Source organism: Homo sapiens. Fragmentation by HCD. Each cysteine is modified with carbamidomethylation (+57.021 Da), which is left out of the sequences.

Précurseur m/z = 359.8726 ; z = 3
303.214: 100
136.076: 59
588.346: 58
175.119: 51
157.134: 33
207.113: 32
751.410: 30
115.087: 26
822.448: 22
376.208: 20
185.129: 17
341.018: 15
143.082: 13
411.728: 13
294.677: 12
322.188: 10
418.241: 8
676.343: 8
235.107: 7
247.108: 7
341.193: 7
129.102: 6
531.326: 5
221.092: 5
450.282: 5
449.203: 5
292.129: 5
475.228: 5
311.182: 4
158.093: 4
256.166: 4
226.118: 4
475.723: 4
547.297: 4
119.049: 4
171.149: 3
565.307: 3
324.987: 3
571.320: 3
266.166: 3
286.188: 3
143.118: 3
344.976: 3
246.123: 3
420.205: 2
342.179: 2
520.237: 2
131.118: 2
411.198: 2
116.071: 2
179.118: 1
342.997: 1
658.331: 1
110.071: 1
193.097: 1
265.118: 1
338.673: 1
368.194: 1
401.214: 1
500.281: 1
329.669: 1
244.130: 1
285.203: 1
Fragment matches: y2 (303.214), Y immonium (136.076), y5 (588.346), y1 (175.119), internal AI-28 (157.134), internal AY-28 (207.113), y6 (751.410), a2 (115.087), y7 (822.448), y6^2+ (376.208), internal AI (185.129), b2 (143.082), y7^2+ (411.728), y5^2+ (294.677), y3 (418.241), internal AY (235.107), y4 (531.326), internal YG (221.092), internal YGLD (449.203), internal AYG (292.129), y1-17 (158.093), b3 (256.166), y5-17 (571.320), y4^2+ (266.166), y2-17 (286.188), internal YG-28 (193.097), y3-17 (401.214), internal DK (244.130), y2-18 (285.203)
Candidates, best first:
1. AAIAYGLDKR, probability 99%
Molecular formula: C48H80N14O14; Precursor error: -1.7 ppm; Matched intensity: 82%; Source protein: Endoplasmic reticulum chaperone BiP (HSPA5, P11021); Species: Homo sapiens; Precursor neutral mass: 1076.596 Da; Residues the ladder does not order: none